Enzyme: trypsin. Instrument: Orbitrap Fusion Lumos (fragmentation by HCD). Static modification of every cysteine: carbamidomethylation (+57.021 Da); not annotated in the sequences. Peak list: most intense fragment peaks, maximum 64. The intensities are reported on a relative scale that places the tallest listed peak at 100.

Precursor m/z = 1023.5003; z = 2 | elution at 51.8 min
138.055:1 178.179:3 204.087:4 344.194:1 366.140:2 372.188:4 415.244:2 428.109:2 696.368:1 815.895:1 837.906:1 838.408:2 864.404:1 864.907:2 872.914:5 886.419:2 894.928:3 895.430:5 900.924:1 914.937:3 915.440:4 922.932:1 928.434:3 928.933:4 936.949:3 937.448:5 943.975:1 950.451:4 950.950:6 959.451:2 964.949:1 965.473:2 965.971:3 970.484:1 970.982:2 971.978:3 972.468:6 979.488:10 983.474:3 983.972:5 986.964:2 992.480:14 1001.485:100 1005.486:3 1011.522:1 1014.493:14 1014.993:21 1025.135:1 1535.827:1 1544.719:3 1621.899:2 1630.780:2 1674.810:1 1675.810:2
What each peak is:
  1674.810 y16
  837.906 y16++
  894.928 y17++ +N
  959.451 y18++ +E
  372.188 b3 +KEN
  696.368 b6 +PNL
  950.451 b18++
  886.419 y17-NH3++
  344.194 a3
  1014.493 precursor-H2O++
  1014.993 precursor-NH3++
  838.408 y16++ M+1
  895.430 y17++ M+1
  950.950 b18++ M+1
  1675.810 y16 M+1
Best candidate: KENPNLPAGQENIITAGVK plus an iron(III) ion in place of three protons (+52.911 Da), site not determined
Reliability: 0.40
Next best: none found